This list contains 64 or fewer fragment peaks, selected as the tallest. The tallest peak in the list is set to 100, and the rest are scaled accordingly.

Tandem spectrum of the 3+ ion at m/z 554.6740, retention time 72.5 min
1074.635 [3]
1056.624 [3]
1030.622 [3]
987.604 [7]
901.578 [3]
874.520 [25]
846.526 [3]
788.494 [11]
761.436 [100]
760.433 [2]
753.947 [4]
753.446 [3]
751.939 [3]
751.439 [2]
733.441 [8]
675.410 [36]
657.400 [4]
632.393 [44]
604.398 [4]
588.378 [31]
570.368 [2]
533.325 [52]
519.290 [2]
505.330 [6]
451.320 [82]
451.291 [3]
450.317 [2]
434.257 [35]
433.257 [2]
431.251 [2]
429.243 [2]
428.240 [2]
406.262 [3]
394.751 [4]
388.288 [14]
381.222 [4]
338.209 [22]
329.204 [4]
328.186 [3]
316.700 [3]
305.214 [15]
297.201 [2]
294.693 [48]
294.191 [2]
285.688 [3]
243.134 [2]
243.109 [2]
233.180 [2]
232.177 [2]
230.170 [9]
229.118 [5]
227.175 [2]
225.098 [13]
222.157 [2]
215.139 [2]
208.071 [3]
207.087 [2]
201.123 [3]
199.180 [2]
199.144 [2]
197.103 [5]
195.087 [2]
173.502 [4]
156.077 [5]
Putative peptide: [TMTpro]-EVVEILSHK[TMTpro]
Certainty: almost certain
Close rivals: -
Theoretical neutral mass: 1661.0009 Da; Matched intensity: 88%; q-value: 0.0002; Organism: Rattus norvegicus
Fragment matches: 761.436 = b4; 451.320 = y1; 533.325 = b2; 294.693 = y2²⁺; 632.393 = b3; 675.410 = y3; 434.257 = b1; 588.378 = y2; 874.520 = b5; 338.209 = y3²⁺; 305.214 = whole tag; 225.098 = int. SH; 788.494 = y4; 733.441 = a4; 987.604 = b6; 505.330 = a2; 197.103 = int. SH-CO; 229.118 = int. VE; 329.204 = y3-H2O²⁺; 394.751 = y4²⁺; 604.398 = a3; 657.400 = y3-H2O; 1056.624 = b7-H2O; 406.262 = a1; 846.526 = a5; 1030.622 = y6; 201.123 = int. LS; 901.578 = y5; 328.186 = int. VVE; 451.291 = y5²⁺; 1074.635 = b7; 199.180 = int. IL-CO; 570.368 = y2-H2O; 215.139 = int. EI-CO; 199.144 = int. VV; 227.175 = int. IL; 207.087 = int. SH-H2O; 243.134 = int. EI

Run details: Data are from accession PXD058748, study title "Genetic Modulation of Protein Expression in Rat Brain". Sample species: Rattus norvegicus. Recorded for this sample: material: whole brain. Digestion of the proteins employed trypsin. The mass spectrometer used was Orbitrap Fusion, with HCD as the fragmentation method.